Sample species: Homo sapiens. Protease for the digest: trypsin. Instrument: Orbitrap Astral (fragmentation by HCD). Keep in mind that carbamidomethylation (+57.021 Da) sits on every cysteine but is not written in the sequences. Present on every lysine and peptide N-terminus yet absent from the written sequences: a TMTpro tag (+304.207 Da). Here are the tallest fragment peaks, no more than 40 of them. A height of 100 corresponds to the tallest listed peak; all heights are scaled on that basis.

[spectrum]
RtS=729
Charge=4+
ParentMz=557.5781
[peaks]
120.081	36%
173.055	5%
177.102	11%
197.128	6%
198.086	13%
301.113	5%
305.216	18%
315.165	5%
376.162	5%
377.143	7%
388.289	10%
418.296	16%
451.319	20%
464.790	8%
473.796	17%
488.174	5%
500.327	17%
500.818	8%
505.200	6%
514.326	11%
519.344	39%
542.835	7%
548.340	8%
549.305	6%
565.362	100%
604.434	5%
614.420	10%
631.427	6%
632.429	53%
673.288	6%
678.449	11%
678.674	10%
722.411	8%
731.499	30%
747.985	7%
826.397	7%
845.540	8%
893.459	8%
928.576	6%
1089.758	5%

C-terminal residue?
Lysine, K.

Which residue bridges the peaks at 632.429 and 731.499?
A gap of 99.070 fits valine (V), residue mass 99.068.

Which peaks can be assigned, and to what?
ion	m/z
y(1)	451.319
y(2)	565.362
y(3)	678.449
b(1)	418.296
b(2)	519.344
b(3)	632.429
b(4)	731.499
b(5)	845.540
y(2)-NH3	548.340
b(3)-H2O	614.420
b(6)-H2O	928.576
a(3)	604.434
int. GD	173.055
int. GDQ	301.113
int. VNT	315.165
int. GFGD	377.143
imm F	120.081
intact tag	305.216

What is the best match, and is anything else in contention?
LTIVNTVGFGDQINK 99%

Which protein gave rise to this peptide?
Septin-10 (SEPTIN10, Q9P0V9), residues 121 to 135.

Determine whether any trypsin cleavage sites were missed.
No missed cleavages.